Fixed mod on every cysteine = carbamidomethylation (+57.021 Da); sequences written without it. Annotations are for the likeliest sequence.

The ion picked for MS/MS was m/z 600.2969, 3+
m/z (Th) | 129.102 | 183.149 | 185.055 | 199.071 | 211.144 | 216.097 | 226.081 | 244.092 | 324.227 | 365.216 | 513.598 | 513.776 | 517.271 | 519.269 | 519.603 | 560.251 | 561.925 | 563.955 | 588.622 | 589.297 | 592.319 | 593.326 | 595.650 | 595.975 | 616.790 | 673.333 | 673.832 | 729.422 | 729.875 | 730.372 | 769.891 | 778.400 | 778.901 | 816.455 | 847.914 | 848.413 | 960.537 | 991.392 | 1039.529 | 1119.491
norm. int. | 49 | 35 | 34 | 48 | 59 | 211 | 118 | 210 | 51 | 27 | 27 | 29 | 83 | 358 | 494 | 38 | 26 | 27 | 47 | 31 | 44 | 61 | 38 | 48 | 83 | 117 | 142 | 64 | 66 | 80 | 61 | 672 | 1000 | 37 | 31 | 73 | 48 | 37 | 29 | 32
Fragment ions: 216.097 a(2) | 226.081 b(2)-H2O | 244.092 b(2) | 324.227 internal-PLI | 517.271 y(4) | 519.269 y(13) 3+ | 519.603 y(13) 3+ isotope | 560.251 y(9) 2+ | 616.790 y(10) 2+ | 673.333 y(11) 2+ | 673.832 y(11) 2+ isotope | 729.875 y(12) 2+ | 730.372 y(12) 2+ isotope | 769.891 y(13)-NH3 2+ | 778.400 y(13) 2+ | 778.901 y(13) 2+ isotope | 991.392 y(8) | 1119.491 y(9)
Ranked matches:
1. NEPLIIKDDEDVREN (confident)
Monoisotopic mass: 1797.8745 Da | Intensity explained: 81% | Cleavages seen: 7 of 14 | Protein match: Cadherin-8 (CDH8, P55286) | Order taken from the database: N1-E2, D8-D11, V12-N15

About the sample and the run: The sample under study is from Homo sapiens. Precursors were fragmented using HCD.